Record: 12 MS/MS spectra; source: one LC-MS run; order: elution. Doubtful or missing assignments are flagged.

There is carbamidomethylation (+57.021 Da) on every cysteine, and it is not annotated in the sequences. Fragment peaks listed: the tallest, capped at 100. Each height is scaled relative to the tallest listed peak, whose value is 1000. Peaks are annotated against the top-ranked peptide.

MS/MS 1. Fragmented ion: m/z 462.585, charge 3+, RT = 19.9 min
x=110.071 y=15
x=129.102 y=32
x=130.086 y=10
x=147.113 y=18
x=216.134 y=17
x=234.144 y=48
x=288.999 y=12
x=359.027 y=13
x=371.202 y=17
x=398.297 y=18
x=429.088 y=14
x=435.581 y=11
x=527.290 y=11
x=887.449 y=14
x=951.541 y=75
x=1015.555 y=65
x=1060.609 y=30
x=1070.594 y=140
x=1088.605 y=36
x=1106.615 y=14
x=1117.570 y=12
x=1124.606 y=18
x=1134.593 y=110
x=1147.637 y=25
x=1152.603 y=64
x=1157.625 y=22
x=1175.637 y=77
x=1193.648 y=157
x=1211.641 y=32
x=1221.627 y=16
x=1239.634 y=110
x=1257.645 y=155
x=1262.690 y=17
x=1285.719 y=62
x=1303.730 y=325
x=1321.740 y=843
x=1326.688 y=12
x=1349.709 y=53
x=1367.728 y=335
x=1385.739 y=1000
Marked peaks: 147.113 -> y1; 234.144 -> y2; 371.202 -> y3; 887.449 -> b7; 1152.603 -> b9; 1239.634 -> b10; 129.102 -> y1-H2O; 130.086 -> y1-NH3; 216.134 -> y2-H2O; 951.541 -> b8-CH4SO; 1088.605 -> b9-CH4SO; 1134.593 -> b9-H2O; 1175.637 -> b10-CH4SO; 1221.627 -> b10-H2O; 398.297 -> a3; 1124.606 -> a9; 1211.641 -> a10; 1385.739 -> prec; 110.071 -> imm. H
Possible peptides:
* RIRM[Oxidation]ANEKHSK - strong
Theoretical neutral mass: 1384.7358 Da; Share of listed intensity explained: 43%; Order not shown by the fragments: R1-E7

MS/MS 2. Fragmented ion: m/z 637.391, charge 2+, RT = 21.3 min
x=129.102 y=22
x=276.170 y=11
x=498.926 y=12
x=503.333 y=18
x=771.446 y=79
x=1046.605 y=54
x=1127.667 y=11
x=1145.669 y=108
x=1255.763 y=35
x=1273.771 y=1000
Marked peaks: 771.446 -> y7; 1046.605 -> y9; 1145.669 -> y10; 503.333 -> b4; 1127.667 -> b10; 129.102 -> y1-H2O; 1273.771 -> prec
Possible peptides:
* KVFKPKGADRK - strong
Theoretical neutral mass: 1272.7666 Da; Share of listed intensity explained: 96%; Order not shown by the fragments: F3-K4, P5-R10

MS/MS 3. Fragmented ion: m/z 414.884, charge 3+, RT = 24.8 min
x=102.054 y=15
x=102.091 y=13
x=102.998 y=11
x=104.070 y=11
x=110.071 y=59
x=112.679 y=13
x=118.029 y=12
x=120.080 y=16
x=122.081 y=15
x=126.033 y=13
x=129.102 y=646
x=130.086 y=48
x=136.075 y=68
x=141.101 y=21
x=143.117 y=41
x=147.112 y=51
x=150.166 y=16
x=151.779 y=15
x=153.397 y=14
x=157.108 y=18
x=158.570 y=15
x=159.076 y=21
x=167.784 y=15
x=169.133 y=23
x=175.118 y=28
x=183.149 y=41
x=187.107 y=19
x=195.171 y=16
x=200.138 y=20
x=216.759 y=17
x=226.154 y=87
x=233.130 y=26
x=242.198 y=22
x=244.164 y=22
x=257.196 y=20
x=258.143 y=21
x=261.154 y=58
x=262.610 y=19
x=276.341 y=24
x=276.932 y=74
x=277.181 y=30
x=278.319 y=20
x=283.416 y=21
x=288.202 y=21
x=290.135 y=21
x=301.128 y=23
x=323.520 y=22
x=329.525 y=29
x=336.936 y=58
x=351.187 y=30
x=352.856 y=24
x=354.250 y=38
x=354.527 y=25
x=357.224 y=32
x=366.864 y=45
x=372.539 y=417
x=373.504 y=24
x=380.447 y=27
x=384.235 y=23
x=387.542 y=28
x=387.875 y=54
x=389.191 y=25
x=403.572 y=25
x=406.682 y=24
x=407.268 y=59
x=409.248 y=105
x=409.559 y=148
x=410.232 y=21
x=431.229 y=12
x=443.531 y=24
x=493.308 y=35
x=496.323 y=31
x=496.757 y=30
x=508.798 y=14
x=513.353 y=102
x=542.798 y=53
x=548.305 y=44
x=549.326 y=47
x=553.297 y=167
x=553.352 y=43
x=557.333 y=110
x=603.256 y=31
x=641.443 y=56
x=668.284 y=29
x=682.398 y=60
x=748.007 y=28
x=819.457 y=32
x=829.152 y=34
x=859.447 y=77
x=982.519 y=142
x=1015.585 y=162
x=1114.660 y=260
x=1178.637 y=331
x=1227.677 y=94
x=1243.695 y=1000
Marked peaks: 147.112 -> y1; 553.352 -> y4; 277.181 -> y4^2; 682.398 -> y5; 819.457 -> y6; 410.232 -> y6^2; 982.519 -> y7; 548.305 -> y8^2; 129.102 -> y1-H2O; 130.086 -> y1-NH3; 200.138 -> y3-NH3^2; 233.130 -> a2; 102.054 -> imm. E; 110.071 -> imm. H; 136.075 -> imm. Y
Possible peptides:
* M[Oxidation]LYHEHLRK - strong
Theoretical neutral mass: 1241.6339 Da; Share of listed intensity explained: 21%; Order not shown by the fragments: H6-R8

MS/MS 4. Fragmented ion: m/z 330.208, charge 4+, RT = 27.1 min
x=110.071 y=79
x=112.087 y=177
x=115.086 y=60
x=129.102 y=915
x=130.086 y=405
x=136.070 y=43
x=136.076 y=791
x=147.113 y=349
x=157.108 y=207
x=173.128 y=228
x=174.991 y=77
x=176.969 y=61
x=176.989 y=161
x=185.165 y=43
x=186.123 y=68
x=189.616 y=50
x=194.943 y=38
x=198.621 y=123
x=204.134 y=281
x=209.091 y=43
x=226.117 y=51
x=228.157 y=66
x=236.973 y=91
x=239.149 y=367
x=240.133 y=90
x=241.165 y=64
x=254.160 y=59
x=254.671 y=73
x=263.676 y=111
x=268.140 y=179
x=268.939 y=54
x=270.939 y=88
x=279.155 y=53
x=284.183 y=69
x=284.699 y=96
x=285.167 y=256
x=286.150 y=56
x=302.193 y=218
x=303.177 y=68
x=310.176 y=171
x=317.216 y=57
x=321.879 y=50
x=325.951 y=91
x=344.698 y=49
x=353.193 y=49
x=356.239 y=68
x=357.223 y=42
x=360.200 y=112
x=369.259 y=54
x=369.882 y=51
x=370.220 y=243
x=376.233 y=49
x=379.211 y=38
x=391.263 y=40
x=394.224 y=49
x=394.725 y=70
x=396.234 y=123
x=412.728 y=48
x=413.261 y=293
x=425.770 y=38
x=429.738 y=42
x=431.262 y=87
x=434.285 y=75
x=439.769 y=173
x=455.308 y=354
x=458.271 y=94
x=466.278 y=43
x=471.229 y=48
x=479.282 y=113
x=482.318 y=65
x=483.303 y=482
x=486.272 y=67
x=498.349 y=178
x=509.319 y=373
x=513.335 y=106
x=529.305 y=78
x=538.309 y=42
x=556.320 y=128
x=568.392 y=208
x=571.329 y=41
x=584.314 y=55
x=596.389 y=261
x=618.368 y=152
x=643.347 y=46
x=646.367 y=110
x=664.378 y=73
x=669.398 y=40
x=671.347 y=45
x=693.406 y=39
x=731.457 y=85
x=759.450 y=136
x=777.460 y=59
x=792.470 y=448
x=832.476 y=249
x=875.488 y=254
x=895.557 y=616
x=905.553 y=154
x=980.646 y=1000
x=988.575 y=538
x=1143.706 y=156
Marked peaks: 147.113 -> y1; 310.176 -> y2; 693.406 -> y5; 792.470 -> y6; 905.553 -> y7; 285.167 -> b2; 413.261 -> b3; 263.676 -> b4^2; 391.263 -> b6^2; 895.557 -> b7; 129.102 -> y1-H2O; 130.086 -> y1-NH3; 268.140 -> b2-NH3; 396.234 -> b3-NH3; 198.621 -> b3-NH3^2; 509.319 -> b4-NH3; 254.671 -> b4-H2O^2; 439.769 -> b7-NH3^2; 325.951 -> prec-NH3^4; 369.259 -> int(LVR); 370.220 -> int(VRN); 483.303 -> int(LVRN); 112.087 -> imm. R-NH3; 136.076 -> imm. Y
Possible peptides:
* RQKLVRNIYK - very strong
Theoretical neutral mass: 1316.8041 Da; Share of listed intensity explained: 43%; Order not shown by the fragments: R1-Q2

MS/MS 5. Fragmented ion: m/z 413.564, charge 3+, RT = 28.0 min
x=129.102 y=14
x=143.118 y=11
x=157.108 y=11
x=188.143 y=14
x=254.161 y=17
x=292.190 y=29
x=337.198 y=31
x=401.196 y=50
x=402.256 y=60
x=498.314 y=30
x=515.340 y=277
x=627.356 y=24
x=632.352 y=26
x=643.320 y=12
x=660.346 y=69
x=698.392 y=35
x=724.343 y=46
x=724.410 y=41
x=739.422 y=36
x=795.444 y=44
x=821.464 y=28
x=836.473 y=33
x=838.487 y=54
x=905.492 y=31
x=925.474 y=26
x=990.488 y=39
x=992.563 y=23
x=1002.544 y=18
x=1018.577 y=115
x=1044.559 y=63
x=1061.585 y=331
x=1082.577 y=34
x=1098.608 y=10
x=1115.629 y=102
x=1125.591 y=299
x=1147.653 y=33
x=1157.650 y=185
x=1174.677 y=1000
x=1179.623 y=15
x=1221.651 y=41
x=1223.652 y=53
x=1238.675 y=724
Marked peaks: 515.340 -> y4; 838.487 -> y7; 1082.577 -> y9; 254.161 -> b2; 401.196 -> b3; 724.343 -> b6; 498.314 -> y4-NH3; 627.356 -> y5-NH3; 724.410 -> y6-NH3; 821.464 -> y7-NH3; 1018.577 -> y9-CH4SO; 337.198 -> b3-CH4SO; 660.346 -> b6-CH4SO; 1238.675 -> prec
Possible peptides:
* RPM[Oxidation]PPEARRL - strong
Theoretical neutral mass: 1237.6714 Da; Share of listed intensity explained: 37%; Order not shown by the fragments: P4-E6, A7-L10

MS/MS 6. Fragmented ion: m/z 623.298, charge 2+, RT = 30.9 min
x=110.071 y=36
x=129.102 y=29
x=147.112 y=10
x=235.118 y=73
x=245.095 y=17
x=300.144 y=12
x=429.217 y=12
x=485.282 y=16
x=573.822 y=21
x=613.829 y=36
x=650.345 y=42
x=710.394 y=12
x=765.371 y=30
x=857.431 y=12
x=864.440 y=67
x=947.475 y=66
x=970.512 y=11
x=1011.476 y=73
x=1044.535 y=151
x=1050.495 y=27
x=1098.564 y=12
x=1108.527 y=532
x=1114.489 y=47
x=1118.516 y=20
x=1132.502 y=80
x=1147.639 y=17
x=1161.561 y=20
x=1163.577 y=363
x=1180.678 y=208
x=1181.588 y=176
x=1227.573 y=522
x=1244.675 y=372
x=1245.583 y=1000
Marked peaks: 650.345 -> y6; 765.371 -> y7; 864.440 -> y8; 1011.476 -> y9; 1108.527 -> y10; 235.118 -> b2; 1114.489 -> b10; 947.475 -> y9-CH4SO; 1044.535 -> y10-CH4SO; 1050.495 -> b10-CH4SO; 1245.583 -> prec; 110.071 -> imm. H
Possible peptides:
* HPM[Oxidation]VDSSTSRL - very strong
Theoretical neutral mass: 1244.5819 Da; Share of listed intensity explained: 52%; Order not shown by the fragments: S6-R10

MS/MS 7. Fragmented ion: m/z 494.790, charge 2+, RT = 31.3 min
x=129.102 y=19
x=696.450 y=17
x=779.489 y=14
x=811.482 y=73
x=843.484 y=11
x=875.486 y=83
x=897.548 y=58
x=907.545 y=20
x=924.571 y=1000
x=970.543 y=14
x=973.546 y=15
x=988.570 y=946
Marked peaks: 696.450 -> y6-NH3; 843.484 -> y7-NH3; 988.570 -> prec
Possible peptides:
* GAM[Oxidation]AVRRVL - weak

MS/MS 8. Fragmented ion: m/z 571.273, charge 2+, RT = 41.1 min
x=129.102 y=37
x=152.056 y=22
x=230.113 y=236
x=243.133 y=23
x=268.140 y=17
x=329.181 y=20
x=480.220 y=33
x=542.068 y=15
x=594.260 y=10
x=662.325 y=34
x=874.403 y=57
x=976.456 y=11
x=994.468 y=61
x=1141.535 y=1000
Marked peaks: 662.325 -> y5; 874.403 -> y7; 268.140 -> b2; 480.220 -> b4; 594.260 -> b5; 976.456 -> b8; 1141.535 -> prec
Possible peptides:
* [Gln->pyro-Glu]-QRPDNPREF - strong
Theoretical neutral mass: 1140.5312 Da; Share of listed intensity explained: 74%; Order not shown by the fragments: Q1-R2, P3-D4, P6-E8

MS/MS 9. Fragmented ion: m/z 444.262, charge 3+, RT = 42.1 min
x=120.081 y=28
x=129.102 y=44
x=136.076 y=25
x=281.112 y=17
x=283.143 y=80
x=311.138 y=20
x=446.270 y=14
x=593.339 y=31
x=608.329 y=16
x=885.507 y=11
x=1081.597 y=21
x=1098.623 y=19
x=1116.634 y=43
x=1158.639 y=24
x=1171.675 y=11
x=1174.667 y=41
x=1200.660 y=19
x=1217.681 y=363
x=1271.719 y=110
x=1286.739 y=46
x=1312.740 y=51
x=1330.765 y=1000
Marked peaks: 446.270 -> y4; 593.339 -> y5; 1174.667 -> y11; 885.507 -> b8; 1098.623 -> b10; 608.329 -> b6-NH3; 1081.597 -> b10-NH3; 1330.765 -> prec; 120.081 -> imm. F
Possible peptides:
* RPRGGTLFGRTI - strong
Theoretical neutral mass: 1329.7630 Da; Share of listed intensity explained: 58%; Order not shown by the fragments: P2-L7, G9-R10, T11-I12

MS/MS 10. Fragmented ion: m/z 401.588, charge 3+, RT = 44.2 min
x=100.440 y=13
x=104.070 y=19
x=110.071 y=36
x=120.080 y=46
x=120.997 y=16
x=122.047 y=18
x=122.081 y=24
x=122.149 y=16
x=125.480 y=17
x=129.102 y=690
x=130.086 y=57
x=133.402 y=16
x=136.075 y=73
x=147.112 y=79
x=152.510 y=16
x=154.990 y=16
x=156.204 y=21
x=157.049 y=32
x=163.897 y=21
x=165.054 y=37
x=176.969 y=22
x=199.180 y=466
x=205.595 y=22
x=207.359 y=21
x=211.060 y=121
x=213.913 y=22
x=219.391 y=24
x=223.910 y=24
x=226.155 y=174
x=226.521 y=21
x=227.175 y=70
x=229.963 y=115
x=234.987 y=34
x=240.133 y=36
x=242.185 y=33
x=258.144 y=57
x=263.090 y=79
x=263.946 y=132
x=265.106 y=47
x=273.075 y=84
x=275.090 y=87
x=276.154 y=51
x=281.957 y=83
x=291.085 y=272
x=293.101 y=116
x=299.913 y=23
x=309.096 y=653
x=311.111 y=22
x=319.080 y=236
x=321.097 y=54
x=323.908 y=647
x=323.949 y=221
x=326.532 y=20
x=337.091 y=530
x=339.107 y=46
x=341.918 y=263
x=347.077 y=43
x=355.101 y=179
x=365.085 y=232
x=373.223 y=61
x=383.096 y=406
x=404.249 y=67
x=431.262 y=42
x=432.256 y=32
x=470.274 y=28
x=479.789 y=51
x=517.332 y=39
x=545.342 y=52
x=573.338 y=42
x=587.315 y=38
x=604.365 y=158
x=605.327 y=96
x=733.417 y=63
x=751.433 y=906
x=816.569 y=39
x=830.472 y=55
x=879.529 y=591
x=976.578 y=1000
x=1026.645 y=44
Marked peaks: 147.112 -> y1; 276.154 -> y2; 404.249 -> y3; 517.332 -> y4; 604.365 -> y5; 751.433 -> y6; 879.529 -> y7; 976.578 -> y8; 545.342 -> y9^2; 227.175 -> b2; 129.102 -> y1-H2O; 130.086 -> y1-NH3; 258.144 -> y2-H2O; 733.417 -> y6-H2O; 431.262 -> y7-H2O^2; 479.789 -> y8-H2O^2; 199.180 -> a2; 373.223 -> int(PKF); 573.338 -> int(PKFSL); 120.080 -> imm. F
Possible peptides:
* LLPKFSLKEK - very strong
Theoretical neutral mass: 1201.7434 Da; Share of listed intensity explained: 44%; Order not shown by the fragments: none

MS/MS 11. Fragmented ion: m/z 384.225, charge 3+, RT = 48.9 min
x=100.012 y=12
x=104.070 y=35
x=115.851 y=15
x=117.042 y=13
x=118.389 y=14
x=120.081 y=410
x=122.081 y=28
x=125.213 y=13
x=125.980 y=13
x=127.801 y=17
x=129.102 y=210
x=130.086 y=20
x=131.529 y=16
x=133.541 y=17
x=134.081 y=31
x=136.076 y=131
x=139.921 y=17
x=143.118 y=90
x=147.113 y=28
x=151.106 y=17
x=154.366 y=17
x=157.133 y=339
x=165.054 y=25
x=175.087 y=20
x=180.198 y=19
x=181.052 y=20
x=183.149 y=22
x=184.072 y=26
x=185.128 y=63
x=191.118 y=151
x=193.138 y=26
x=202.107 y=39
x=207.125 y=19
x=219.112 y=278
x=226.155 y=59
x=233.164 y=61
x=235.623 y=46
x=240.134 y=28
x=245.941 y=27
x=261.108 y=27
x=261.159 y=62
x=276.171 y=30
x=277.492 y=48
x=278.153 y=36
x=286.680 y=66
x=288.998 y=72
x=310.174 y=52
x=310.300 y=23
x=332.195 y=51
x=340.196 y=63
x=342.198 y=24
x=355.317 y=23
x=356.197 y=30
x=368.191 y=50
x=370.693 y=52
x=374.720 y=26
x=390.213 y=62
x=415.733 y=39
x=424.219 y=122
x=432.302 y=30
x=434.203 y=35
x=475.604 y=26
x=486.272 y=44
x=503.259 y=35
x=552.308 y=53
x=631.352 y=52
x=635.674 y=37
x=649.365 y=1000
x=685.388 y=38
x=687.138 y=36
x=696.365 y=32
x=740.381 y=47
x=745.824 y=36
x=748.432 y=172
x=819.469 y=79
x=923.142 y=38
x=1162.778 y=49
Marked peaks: 147.113 -> y1; 310.174 -> y2; 424.219 -> y3; 552.308 -> y4; 649.365 -> y5; 748.432 -> y6; 374.720 -> y6^2; 819.469 -> y7; 185.128 -> b2; 332.195 -> b3; 129.102 -> y1-H2O; 130.086 -> y1-NH3; 157.133 -> a2; 191.118 -> int(FA-CO); 219.112 -> int(FA); 226.155 -> int(PK); 233.164 -> int(LF-CO); 261.159 -> int(LF); 340.196 -> int(PKN); 503.259 -> int(PKNY); 120.081 -> imm. F; 136.076 -> imm. Y
Possible peptides:
* ALFAVPKNYK - very strong
Theoretical neutral mass: 1149.6546 Da; Share of listed intensity explained: 66%; Order not shown by the fragments: A1-L2

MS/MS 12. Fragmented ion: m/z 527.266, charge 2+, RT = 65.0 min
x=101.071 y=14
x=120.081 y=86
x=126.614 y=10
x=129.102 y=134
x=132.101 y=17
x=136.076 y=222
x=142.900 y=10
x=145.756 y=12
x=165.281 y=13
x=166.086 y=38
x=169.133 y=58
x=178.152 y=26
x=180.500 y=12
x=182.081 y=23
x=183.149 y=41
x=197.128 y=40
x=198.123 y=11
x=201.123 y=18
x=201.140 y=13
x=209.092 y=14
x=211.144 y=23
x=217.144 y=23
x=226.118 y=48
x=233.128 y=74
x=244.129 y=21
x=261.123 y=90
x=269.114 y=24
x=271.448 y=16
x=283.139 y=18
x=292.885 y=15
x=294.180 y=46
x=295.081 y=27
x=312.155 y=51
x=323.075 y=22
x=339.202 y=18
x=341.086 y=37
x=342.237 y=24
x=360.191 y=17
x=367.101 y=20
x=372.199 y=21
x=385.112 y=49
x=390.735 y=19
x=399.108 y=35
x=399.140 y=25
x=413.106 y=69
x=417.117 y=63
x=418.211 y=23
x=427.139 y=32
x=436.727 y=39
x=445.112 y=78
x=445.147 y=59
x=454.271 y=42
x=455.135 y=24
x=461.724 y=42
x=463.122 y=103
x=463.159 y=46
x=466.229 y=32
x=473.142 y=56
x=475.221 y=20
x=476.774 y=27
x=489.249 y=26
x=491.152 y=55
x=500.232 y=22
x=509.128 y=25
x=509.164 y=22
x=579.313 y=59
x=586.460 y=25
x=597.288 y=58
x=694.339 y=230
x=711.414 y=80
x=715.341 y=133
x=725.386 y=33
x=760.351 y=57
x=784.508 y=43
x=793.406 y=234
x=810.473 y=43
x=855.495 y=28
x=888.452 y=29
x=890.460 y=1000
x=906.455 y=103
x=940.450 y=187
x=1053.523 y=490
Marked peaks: 166.086 -> y1; 294.180 -> y2; 466.229 -> y4; 579.313 -> y5; 694.339 -> y6; 793.406 -> y7; 890.460 -> y8; 261.123 -> b2; 360.191 -> b3; 475.221 -> b4; 760.351 -> b7; 888.452 -> b8; 436.727 -> y8-H2O^2; 233.128 -> a2; 1053.523 -> prec; 169.133 -> int(PV-CO); 197.128 -> int(PV); 244.129 -> int(DK); 312.155 -> int(PVD); 597.288 -> int(PVDLGD); 120.081 -> imm. F; 136.076 -> imm. Y
Possible peptides:
* YPVDLGDKF - very strong
Theoretical neutral mass: 1052.5179 Da; Share of listed intensity explained: 56%; Order not shown by the fragments: G6-D7

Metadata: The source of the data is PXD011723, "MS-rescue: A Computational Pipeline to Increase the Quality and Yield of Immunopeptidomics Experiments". Source species: Homo sapiens. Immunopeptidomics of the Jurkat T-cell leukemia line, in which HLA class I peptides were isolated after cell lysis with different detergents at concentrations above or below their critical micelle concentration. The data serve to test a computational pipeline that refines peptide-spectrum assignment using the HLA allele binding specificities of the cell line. Data were acquired on peptides that had not been treated with a protease. Mass spectrometer used: Orbitrap Fusion Lumos.